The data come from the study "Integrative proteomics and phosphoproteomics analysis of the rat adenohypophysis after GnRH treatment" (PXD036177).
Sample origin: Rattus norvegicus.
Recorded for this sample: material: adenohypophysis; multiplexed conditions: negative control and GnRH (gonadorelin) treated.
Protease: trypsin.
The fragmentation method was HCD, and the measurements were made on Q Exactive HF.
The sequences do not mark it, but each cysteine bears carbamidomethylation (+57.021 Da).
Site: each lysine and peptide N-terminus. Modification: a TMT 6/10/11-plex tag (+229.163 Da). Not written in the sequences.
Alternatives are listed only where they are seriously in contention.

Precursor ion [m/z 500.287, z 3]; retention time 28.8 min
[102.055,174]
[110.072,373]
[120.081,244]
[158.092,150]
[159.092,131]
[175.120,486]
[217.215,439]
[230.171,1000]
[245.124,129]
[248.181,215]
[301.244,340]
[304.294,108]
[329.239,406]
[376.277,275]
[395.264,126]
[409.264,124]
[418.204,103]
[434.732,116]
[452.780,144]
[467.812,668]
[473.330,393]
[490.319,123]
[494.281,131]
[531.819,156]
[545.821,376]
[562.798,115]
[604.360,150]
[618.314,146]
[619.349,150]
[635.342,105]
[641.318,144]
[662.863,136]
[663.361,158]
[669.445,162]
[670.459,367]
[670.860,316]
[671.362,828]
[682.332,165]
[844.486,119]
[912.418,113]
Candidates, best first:
- KTESWFSR - almost certain
Intensity explained: 41% | Bond coverage: 6 of 7 | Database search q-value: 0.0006 | Precursor neutral mass: 1497.839 Da
Peak labels: y1 175.120, y5 682.332, y7 912.418, b3++ 409.264, b4++ 452.780, b5++ 545.821, b6++ 619.349, b7++ 662.863, y1-NH3 158.092, y2-NH3 245.124, b2-H2O 670.459, prec-H2O+++ 494.281, immonium E 102.055, immonium F 120.081, immonium W 159.092, cleaved tag 230.171, b7++ isotope 663.361